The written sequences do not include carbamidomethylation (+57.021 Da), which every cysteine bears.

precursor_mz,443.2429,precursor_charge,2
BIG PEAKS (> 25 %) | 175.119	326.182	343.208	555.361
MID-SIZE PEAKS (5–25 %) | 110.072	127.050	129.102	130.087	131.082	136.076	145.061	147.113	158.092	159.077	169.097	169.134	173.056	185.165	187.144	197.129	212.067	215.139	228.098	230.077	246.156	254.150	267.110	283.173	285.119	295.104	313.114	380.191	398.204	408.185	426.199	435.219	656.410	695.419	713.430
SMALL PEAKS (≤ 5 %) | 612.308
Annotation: 175.12 y1, 246.16 y2, 343.21 y3, 555.36 y5, 656.41 y6, 713.43 y7, 173.06 b2, 230.08 b3, 158.09 y1-NH3, 326.18 y3-NH3, 695.42 y7-H2O, 212.07 b3-H2O, 313.11 b4-H2O, 426.20 b5-H2O, 145.06 a2, 131.08 int GT-CO, 159.08 int GT, 169.10 int PA, 169.13 int VP-CO, 187.14 int TL-CO, 197.13 int VP, 215.14 int TL
Best match: GDGTLVPAR - 0.99
Modifications: none | Chemical formula: C37H64N12O13 | Calculated monoisotopic mass: 884.4716 Da | Intensity explained: 67% | Residues whose order the peaks leave open: G1-D2, L5-V6

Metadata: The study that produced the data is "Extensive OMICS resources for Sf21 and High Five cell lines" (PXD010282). Species listed for the study: Spodoptera frugiperda and Trichoplusia ni. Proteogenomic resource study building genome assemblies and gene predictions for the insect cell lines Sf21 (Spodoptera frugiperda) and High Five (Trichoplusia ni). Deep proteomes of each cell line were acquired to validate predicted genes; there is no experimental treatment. Conditions of this sample: strain: Sf21; material: cells; extract: tryptic peptides, high pH reversed-phase prefractionated; method: MaxQuant Andromeda peak list, HCD FTMS. Proteolysis was carried out with trypsin. Peaks come from MaxQuant's processed lists, in which most multiply charged fragments are given as 1+.